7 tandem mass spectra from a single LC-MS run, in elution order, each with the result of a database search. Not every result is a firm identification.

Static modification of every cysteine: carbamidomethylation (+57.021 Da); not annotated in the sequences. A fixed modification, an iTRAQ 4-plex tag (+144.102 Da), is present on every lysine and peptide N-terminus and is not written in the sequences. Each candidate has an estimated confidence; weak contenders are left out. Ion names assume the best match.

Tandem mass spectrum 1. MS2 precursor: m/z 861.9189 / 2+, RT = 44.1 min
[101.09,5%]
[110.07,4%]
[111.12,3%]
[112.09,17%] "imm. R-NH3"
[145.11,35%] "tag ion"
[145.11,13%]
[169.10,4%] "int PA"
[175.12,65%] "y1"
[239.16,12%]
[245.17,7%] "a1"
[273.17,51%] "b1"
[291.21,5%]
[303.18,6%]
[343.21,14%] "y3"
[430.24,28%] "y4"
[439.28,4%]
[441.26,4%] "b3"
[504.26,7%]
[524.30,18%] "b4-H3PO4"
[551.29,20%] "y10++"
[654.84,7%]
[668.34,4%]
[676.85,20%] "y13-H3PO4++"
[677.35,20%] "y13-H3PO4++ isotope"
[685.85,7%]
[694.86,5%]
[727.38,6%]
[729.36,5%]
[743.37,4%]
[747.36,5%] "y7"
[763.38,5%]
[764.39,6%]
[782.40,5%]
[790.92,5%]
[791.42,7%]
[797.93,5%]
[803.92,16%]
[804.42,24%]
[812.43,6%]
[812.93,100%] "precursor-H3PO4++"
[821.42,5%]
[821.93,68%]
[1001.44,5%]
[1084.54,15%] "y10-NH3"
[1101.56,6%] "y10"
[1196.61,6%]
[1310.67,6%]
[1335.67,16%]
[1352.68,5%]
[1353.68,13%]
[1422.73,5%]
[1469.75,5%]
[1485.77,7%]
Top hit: QPAT(ph)PTRTSESPAR (prob. 0.99)
Precursor mass error: +0.7 ppm; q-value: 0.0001; Taxon: Mus musculus

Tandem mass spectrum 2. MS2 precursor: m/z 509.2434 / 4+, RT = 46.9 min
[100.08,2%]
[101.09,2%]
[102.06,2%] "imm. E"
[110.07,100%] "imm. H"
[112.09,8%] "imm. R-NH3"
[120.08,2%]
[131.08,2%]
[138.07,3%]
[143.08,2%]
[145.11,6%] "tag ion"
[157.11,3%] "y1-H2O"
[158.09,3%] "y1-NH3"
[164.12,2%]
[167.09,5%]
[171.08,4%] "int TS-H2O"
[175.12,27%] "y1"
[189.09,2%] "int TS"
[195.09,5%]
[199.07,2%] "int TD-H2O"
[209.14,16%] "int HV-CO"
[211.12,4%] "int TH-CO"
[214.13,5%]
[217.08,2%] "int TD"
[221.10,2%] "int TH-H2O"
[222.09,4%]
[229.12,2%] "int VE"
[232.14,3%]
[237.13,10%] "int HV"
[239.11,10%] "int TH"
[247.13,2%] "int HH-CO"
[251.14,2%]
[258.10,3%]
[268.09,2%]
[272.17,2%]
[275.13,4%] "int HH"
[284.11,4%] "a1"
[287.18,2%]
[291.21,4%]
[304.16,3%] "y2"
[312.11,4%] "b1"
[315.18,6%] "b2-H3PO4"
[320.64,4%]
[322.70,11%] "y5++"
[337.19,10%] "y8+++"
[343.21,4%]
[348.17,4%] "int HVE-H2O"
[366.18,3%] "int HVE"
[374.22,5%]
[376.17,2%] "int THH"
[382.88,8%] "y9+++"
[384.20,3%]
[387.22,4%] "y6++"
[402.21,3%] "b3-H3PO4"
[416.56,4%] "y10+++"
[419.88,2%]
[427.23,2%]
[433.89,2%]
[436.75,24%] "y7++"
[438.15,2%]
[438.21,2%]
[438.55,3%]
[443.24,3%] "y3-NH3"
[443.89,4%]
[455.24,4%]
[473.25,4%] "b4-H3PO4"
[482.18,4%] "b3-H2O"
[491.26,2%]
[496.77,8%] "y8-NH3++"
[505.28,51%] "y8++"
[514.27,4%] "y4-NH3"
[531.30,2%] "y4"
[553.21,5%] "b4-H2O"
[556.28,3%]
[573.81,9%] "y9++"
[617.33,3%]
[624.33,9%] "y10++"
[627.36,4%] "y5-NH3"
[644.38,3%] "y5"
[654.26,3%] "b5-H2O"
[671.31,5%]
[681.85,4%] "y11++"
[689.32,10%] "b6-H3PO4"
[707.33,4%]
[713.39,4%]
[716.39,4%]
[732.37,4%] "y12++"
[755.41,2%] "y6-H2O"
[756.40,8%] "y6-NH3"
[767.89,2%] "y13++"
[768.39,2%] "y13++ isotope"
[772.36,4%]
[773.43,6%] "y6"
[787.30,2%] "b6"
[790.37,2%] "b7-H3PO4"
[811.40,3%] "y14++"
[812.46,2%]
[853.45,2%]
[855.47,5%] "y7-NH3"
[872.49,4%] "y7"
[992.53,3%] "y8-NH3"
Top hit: S(ph)TSATDTHHVELARER (prob. 0.75) or ST(ph)SATDTHHVELARER (prob. 0.20) or STS(ph)ATDTHHVELARER (prob. 0.05)
Taxon: Mus musculus

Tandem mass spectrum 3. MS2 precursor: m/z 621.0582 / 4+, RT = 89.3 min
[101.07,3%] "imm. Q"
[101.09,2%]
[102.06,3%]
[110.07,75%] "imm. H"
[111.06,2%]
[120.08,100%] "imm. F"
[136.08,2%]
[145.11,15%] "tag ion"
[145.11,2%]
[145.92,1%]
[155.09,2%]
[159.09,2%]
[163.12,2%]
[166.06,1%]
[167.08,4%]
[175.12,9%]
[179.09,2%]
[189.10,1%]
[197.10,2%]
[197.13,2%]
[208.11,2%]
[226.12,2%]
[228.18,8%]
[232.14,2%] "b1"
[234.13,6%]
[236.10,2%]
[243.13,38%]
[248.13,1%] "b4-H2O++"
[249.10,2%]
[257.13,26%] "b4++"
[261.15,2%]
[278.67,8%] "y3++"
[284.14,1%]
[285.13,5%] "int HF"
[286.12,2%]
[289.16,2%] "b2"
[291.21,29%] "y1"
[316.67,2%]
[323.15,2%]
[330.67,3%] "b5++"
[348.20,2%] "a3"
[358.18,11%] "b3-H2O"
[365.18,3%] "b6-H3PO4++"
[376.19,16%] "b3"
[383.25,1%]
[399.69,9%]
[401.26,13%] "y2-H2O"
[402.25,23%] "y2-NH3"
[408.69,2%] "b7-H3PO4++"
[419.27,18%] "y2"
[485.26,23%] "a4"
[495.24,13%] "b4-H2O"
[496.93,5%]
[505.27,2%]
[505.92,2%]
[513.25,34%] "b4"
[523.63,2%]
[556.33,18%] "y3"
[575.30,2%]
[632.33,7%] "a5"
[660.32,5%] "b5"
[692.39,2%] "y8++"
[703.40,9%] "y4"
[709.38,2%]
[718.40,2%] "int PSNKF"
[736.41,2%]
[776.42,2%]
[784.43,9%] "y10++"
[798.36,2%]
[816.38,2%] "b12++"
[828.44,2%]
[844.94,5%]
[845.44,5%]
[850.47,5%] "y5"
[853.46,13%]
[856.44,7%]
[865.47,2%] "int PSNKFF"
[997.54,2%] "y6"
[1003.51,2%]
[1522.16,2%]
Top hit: SGSHFS(ph)SPSNKFFFHQK (prob. 0.60) or SGSHFSS(ph)PSNKFFFHQK (prob. 0.35)
Taxon: Mus musculus

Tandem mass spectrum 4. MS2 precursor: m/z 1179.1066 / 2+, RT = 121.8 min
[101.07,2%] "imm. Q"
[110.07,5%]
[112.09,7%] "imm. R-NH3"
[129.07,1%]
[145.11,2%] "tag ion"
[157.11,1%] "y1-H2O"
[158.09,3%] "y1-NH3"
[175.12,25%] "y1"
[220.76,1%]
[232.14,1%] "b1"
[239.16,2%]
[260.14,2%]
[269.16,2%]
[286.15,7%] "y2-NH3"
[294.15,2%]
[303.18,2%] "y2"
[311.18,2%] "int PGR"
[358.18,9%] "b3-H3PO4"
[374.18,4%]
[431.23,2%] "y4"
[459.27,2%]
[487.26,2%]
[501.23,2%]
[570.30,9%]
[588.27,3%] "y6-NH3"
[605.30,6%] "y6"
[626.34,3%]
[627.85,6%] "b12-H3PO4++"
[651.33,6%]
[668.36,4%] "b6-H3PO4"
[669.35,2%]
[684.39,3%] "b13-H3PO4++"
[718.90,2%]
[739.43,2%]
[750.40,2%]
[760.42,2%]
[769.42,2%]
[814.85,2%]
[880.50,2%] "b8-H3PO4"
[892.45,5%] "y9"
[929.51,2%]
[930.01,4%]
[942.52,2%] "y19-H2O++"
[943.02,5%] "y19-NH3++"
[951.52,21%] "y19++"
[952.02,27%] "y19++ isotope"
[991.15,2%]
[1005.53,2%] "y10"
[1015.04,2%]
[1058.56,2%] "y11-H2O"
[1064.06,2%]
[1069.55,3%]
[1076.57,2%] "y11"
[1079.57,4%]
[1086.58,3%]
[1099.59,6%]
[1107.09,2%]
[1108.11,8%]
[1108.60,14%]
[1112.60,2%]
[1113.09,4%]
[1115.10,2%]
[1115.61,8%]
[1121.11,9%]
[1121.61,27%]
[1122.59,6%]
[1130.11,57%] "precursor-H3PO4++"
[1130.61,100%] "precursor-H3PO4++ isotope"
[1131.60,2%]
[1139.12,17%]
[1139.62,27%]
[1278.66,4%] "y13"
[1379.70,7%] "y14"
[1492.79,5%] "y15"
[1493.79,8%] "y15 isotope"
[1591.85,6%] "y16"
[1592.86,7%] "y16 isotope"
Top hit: SGS(ph)PGRVLTTTALSTVSSGAQR (prob. 0.95)
Precursor mass error: +5.0 ppm; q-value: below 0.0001; Taxon: Mus musculus

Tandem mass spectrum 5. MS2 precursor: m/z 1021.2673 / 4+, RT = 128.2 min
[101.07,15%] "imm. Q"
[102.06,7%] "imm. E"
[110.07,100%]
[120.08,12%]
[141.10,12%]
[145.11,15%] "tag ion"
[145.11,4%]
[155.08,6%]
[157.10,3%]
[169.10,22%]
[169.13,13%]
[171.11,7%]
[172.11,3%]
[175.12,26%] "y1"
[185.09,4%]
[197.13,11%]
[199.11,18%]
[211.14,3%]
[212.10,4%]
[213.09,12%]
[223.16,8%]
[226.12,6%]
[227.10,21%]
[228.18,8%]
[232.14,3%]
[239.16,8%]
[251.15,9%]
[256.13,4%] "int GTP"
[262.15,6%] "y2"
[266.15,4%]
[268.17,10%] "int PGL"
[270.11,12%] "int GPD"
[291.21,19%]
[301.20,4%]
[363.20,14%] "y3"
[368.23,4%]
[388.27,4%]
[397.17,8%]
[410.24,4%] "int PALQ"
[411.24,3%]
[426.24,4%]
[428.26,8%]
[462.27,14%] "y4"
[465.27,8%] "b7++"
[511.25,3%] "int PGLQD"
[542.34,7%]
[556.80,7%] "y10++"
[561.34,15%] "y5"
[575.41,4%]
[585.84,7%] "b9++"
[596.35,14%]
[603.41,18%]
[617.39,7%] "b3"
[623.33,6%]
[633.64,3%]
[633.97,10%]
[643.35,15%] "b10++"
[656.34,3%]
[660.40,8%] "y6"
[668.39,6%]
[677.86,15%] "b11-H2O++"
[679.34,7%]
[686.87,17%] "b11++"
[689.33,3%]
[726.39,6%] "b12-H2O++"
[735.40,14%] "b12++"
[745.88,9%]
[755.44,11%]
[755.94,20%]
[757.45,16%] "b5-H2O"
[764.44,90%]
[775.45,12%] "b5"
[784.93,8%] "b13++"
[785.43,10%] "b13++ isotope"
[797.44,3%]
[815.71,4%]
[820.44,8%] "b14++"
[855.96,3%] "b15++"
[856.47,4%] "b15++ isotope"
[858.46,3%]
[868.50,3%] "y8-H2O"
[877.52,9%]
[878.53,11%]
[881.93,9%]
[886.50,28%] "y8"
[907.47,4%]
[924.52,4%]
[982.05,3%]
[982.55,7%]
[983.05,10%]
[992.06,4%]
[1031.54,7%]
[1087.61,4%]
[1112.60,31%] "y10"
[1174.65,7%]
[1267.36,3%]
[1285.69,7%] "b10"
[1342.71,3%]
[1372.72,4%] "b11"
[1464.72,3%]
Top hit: AKEGTPGLQDSPVAAS(ph)PALQGPDPTSEPEPEVVVTSR (prob. 0.70) or AKEGTPGLQDSPVAASPALQGPDPTS(ph)EPEPEVVVTSR (prob. 0.20) or AKEGTPGLQDSPVAASPALQGPDPT(ph)SEPEPEVVVTSR (prob. 0.10)
Taxon: Mus musculus

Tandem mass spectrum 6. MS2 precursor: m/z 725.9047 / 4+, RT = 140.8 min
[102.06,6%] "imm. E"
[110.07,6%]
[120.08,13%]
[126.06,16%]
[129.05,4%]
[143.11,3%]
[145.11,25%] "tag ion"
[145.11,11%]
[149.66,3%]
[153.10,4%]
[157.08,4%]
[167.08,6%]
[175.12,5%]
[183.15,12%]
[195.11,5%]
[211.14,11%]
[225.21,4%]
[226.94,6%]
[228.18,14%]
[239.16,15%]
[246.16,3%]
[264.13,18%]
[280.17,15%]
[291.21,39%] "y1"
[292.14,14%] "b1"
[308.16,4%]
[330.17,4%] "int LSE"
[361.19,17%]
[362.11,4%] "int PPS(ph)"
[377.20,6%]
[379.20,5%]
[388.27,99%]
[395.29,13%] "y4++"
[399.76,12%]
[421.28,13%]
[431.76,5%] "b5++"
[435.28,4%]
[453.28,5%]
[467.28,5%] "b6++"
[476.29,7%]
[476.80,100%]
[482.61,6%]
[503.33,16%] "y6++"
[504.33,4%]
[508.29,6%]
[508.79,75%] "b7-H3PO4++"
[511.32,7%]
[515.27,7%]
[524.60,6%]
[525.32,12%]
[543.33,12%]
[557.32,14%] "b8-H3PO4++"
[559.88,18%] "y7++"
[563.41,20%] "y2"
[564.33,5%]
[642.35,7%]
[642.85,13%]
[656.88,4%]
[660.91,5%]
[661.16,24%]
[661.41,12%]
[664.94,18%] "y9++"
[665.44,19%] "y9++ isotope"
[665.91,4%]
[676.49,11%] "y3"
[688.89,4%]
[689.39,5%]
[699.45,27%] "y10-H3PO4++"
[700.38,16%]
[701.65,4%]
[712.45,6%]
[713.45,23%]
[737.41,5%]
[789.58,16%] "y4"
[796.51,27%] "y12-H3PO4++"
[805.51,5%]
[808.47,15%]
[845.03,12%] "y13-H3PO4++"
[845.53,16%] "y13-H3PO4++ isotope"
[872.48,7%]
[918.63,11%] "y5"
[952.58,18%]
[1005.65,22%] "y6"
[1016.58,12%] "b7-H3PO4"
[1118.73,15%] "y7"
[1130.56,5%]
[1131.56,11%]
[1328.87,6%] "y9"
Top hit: M(ox)LGQKAT(ph)PPPS(ph)PLLSELLKK (prob. 0.99)
Precursor mass error: +5.2 ppm; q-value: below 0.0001; Taxon: Mus musculus

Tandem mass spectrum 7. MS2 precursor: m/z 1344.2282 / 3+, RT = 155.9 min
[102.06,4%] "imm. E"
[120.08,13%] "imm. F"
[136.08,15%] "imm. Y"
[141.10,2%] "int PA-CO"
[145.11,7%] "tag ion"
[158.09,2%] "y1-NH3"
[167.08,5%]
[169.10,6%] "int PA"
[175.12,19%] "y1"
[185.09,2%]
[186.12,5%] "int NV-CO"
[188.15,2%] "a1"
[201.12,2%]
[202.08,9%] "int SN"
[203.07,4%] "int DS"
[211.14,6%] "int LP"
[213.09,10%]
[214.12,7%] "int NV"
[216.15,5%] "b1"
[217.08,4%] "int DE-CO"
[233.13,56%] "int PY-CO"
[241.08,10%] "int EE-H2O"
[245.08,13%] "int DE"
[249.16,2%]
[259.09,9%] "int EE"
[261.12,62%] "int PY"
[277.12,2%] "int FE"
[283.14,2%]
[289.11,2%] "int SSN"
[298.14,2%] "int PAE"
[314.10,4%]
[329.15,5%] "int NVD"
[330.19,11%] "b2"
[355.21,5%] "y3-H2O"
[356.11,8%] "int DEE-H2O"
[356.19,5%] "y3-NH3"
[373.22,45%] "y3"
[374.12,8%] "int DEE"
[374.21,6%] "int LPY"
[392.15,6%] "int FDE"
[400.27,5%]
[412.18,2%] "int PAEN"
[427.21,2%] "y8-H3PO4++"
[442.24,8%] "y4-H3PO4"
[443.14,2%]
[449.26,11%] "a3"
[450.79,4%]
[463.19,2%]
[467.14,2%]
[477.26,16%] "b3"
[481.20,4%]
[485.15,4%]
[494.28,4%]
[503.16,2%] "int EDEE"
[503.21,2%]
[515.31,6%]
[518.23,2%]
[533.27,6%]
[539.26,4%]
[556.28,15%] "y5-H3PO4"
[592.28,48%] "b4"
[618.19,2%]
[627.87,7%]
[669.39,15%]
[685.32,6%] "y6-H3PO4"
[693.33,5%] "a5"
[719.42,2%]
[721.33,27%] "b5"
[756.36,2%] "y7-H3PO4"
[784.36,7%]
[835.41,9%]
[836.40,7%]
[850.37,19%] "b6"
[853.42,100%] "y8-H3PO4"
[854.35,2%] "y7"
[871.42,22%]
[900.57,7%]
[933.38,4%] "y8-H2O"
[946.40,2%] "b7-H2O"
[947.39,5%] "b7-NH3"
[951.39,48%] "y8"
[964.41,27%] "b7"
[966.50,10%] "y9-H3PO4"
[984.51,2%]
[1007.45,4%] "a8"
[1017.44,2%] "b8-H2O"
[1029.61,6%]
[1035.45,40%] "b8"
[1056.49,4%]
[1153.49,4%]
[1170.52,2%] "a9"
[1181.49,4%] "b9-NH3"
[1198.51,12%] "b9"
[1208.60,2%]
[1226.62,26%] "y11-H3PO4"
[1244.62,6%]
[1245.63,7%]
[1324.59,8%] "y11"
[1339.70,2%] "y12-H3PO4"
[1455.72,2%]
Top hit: ANFDEENAYFEDEEEDSSNVDLPYIPAENS(ph)PTR (prob. 0.99)
Precursor mass error: -2.1 ppm; Taxon: Mus musculus

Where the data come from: The sample was taken from Mus musculus. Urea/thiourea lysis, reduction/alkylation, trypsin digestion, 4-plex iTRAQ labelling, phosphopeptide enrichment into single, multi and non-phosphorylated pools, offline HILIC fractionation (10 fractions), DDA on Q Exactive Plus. Recorded for this sample: material: primary astrocytes; extract: singly phosphorylated peptides; fraction: 2. The digestion used trypsin.